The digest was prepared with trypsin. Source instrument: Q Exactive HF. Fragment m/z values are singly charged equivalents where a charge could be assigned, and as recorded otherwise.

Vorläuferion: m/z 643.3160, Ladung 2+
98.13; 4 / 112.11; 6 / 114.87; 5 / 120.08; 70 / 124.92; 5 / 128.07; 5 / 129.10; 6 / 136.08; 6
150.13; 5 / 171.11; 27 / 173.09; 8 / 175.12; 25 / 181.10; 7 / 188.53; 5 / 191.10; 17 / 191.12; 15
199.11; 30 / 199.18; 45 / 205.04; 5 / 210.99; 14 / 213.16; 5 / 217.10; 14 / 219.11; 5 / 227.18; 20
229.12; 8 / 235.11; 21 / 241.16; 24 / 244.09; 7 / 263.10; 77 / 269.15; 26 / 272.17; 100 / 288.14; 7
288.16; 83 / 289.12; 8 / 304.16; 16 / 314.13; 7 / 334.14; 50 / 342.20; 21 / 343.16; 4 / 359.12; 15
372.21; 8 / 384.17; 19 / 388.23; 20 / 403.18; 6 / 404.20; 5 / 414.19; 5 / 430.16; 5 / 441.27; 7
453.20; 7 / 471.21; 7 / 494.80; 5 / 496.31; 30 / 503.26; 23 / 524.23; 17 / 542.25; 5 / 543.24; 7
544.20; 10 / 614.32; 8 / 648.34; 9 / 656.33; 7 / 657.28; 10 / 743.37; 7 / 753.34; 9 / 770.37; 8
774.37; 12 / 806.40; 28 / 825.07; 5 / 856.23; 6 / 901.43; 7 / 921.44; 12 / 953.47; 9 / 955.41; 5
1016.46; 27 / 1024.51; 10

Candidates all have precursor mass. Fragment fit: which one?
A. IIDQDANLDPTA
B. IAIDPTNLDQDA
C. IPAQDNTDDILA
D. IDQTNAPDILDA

Answer: A, IIDQDANLDPTA. Matching b and y ions: 7 for A, 0 for B, 0 for C and 1 for D.

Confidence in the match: 99%
Marked peaks:
- y(3), 288.16
- a(2), 199.18
- b(3), 342.20
- b(2), 227.18
- y(2), 191.10
- b(7)-NH3, 753.34
- b(7), 770.37
- y(2)-H2O, 173.09
- b(6), 656.33
- y(4), 403.18